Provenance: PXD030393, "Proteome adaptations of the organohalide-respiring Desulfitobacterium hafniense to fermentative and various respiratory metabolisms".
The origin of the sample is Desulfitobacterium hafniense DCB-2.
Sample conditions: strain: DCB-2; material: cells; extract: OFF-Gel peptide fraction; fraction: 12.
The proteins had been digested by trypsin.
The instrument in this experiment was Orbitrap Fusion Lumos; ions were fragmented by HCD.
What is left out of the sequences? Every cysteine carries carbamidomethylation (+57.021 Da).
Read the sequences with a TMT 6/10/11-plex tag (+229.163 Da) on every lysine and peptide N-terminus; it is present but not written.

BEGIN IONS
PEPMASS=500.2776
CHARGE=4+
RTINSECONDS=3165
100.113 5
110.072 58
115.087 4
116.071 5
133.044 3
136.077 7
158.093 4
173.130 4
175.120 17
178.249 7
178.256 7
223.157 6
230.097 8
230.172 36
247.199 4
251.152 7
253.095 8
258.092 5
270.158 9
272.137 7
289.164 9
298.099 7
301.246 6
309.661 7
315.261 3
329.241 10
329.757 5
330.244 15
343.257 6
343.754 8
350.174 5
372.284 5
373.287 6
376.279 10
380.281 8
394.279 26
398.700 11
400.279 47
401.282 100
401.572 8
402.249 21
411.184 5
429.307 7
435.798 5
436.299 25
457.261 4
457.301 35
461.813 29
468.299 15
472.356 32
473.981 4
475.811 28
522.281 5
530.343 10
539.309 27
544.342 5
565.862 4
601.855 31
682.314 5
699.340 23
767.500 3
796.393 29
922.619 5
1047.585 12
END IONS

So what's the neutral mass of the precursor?
1997.081 Da, found by subtracting 1.00728 from the m/z and multiplying the difference by 4.

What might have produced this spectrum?
KVTYHDPCHLNR (prob. 99%)

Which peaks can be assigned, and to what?
175.120  y1+
289.164  y2+
402.249  y3+
539.309  y4+
270.158  y4++
699.340  y5+
350.174  y5++
796.393  y6+
398.700  y6++
343.754  b2++
394.279  b3++
475.811  b4++
544.342  b5++
601.855  b6++
401.572  b6+++
158.093  y1-NH3+
272.137  y2-NH3+
522.281  y4-NH3+
682.314  y5-NH3+
411.184  internal CHL
110.072  imm H
133.044  imm C(cam)
136.077  imm Y
230.172  intact tag

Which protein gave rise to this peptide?
Glycolate oxidase iron-sulfur subunit (Dhaf_4517, B8FWM0), residues 313 to 324.

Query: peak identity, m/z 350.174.
The ion y5++ gives the peak at m/z 350.174; it corresponds to the last 5 residues (CHLNR), charge 2+.

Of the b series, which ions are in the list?
b2, b3, b4, b5 and b6.

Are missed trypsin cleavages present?
The enzyme failed to cut after K1, giving a count of 1.